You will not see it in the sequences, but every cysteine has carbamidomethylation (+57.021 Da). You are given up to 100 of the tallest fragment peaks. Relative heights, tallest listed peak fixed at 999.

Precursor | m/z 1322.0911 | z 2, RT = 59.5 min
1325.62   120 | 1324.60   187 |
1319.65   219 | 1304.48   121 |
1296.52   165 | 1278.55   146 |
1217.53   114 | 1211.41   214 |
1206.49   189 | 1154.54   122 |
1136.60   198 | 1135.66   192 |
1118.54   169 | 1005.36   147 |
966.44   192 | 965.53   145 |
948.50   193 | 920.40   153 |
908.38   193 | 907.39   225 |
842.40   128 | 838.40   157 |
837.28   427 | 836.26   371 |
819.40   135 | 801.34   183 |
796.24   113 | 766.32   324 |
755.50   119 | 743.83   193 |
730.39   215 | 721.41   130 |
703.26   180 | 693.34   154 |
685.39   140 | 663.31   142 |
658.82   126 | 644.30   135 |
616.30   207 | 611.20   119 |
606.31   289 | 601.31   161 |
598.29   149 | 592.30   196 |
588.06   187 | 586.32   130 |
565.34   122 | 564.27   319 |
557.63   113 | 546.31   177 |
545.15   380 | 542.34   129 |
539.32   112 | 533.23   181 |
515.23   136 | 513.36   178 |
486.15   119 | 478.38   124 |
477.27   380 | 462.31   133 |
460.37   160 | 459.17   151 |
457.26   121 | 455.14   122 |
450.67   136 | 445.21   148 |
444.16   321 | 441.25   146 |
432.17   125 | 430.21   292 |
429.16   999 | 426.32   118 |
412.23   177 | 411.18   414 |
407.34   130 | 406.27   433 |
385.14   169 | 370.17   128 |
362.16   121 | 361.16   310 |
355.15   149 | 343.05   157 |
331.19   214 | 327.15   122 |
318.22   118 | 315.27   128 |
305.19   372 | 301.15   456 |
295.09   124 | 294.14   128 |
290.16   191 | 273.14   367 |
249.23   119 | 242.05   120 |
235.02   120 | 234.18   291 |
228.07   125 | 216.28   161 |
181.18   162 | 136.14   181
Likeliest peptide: YQHYEDASCGLLAGLQACEATASK
Reliability: 99%
Chemical formula: C111H171N31O40S2
Bond coverage: 18 of 23
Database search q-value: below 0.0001
Taxon: Homo sapiens
Measured neutral mass: 2642.168 Da
Interpreted peaks: 429.16: b3, 406.27: y4, 837.28: y8, 411.18: b3-H2O, 477.27: y5, 305.19: y3, 836.26: b6, 766.32: y7, 564.27: a4, 430.21: b3+i, 234.18: y2, 606.31: y6, 907.39: b7, 1319.65: y13, 1211.41: b10, 592.30: b4, 966.44: a8, 1135.66: y11, 1206.49: y12, 1324.60: b11, 703.26: b5-H2O, 1118.54: y11-NH3, 1296.52: a11, 838.40: y8+i, 693.34: a5, 965.53: y9, 819.40: y8-H2O or b6-NH3, 721.41: b5, 407.34: y4+i, 478.38: y5+i, 1154.54: b9, 1325.62: b11+i

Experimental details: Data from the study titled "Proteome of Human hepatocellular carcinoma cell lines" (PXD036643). The sample analysed here came from Homo sapiens. Conditions of this sample: run type: fraction series; strain: HCCLM3; material: cultured cells; health: hepatocellular carcinoma; medium: DMEM with 10% fetal bovine serum; extract: whole-cell lysate tryptic peptides, high-pH reversed-phase fractionated; fraction: 4. The protein sample was treated with trypsin for digestion. Acquisition details: instrument Q Exactive HF, fragmentation HCD. Fragment masses are of low resolution, good to about 0.5 m/z.